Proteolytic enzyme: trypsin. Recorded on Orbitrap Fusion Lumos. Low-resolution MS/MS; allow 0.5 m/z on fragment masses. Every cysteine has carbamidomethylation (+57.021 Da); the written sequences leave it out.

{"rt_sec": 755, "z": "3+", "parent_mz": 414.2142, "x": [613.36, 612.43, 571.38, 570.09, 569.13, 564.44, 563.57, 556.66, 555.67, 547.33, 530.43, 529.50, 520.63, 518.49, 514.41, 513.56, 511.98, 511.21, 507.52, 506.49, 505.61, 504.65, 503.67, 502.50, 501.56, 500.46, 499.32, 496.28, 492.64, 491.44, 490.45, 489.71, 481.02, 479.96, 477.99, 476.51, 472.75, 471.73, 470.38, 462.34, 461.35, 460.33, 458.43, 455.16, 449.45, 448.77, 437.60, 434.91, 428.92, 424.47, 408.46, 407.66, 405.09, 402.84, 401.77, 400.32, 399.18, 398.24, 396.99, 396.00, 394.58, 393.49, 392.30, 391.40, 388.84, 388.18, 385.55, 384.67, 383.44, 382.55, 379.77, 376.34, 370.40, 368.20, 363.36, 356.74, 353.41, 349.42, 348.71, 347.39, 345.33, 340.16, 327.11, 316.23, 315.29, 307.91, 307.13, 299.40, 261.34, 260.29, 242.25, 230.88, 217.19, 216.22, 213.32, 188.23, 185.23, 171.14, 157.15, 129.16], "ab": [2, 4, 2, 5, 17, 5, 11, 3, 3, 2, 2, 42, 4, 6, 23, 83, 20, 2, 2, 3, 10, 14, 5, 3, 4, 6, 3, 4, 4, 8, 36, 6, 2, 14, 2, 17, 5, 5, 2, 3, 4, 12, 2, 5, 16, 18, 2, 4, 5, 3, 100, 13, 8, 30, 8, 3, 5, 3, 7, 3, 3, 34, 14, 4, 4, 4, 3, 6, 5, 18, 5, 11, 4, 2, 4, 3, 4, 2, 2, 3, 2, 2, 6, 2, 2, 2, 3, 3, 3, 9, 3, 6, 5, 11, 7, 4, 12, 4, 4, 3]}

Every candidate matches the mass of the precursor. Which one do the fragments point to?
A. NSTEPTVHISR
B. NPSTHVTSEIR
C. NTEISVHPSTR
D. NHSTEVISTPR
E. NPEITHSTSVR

C.

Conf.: almost certain, 98%
Explained peaks:
| m/z | ion |
|---|---|
| 460.33 | y4 |
| 392.30 | y7 2+ |
| 448.77 | y8 2+ |
| 513.56 | y9 2+ |
| 376.34 | y10 3+ |
| 216.22 | b2 |
| 408.46 | parent-H2O 3+ |
| 461.35 | y4 13C |